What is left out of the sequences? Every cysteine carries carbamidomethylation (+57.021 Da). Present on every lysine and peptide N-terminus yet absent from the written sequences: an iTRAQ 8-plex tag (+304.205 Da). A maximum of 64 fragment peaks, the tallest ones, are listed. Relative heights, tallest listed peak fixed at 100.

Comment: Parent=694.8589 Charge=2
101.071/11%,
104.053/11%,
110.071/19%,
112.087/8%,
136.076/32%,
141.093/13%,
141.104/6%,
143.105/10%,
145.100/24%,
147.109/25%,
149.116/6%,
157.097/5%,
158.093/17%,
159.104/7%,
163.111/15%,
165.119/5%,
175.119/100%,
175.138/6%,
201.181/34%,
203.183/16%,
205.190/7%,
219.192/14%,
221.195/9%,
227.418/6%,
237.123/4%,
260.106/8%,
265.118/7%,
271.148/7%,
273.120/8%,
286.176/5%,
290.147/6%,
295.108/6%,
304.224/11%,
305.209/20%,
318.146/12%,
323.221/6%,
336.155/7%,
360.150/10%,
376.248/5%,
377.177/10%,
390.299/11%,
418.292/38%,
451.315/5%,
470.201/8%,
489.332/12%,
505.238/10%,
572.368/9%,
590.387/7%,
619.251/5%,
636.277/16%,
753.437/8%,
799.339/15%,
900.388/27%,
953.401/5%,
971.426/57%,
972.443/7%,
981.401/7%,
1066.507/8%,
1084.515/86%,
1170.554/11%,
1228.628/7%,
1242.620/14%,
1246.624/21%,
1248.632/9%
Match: IATYMQSDR
Reliability: 99%
Formula: C52[13C]7H97N16[15N]O19S | Monoisotopic mass: 1387.7073 Da | Precursor error: -2.9 ppm | Matched intensity: 51% | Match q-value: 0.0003 | Order not shown by the fragments: none
Assigned peaks: 101.071 imm. Q | 104.053 imm. M | 112.087 imm. R-NH3 | 136.076 imm. Y | 158.093 y1-NH3 | 175.119 y1 | 237.123 internal-TY-CO | 260.106 internal-MQ | 265.118 internal-TY | 273.120 y2-NH3 | 290.147 y2 | 295.108 internal-YM | 318.146 internal-ATY-H2O | 336.155 internal-ATY | 360.150 y3-NH3 | 377.177 y3 | 390.299 a1 | 418.292 b1 | 489.332 b2 | 505.238 y4 | 572.368 b3-H2O | 590.387 b3 | 619.251 y5-NH3 | 636.277 y5 | 753.437 b4 | 799.339 y6 | 900.388 y7 | 953.401 y8-H2O | 971.426 y8

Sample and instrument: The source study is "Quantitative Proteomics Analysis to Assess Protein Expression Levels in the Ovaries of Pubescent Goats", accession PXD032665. The sample under study is from Capra hircus. Sample details: strain: Anhui white goat; material: ovary; itraq mix: prepubertal and pubertal ovaries. Digestion was done with trypsin. Run on Q Exactive HF.